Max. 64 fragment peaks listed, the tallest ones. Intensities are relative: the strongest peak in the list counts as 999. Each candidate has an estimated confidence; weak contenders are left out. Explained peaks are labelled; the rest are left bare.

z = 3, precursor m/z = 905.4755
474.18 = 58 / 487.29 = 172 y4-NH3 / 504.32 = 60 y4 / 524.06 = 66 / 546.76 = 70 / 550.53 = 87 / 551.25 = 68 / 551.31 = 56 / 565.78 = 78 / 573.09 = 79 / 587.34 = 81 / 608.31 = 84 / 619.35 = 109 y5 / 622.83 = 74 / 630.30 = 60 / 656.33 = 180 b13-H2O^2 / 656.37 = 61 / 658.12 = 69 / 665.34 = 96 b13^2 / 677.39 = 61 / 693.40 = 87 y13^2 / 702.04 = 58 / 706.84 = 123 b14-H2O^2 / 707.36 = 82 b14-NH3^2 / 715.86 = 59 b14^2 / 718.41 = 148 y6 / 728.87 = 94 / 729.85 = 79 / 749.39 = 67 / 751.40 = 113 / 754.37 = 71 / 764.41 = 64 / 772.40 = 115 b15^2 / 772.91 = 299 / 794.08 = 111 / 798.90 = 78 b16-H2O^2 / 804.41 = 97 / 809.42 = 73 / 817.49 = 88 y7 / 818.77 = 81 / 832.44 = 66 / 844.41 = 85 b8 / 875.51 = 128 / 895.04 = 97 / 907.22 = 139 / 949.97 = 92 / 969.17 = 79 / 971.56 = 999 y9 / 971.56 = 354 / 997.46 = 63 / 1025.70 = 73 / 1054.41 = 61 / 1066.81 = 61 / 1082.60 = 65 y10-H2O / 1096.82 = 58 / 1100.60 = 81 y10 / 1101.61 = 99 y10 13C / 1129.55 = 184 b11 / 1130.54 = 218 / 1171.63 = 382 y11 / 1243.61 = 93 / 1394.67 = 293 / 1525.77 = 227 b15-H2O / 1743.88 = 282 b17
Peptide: IASGEEKELGDISTLAEPGVVDMLIK - high
Elemental formula: C118H200N28O42S
Mass error: -1.8 ppm
Intensity explained: 48%
Backbone bonds with an ion: 11 of 25
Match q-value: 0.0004
Order not fixed by the main ion series: I1-E8, L9-D11, I12-S13, P18-G19, M23-K26

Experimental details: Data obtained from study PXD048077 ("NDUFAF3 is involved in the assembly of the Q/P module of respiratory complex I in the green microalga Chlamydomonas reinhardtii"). This one is from Chlamydomonas reinhardtii. Conditions of this sample: material: purified mitochondria; extract: immunoprecipitation eluate. The peptides result from digestion with trypsin. Acquisition instrument: Q Exactive.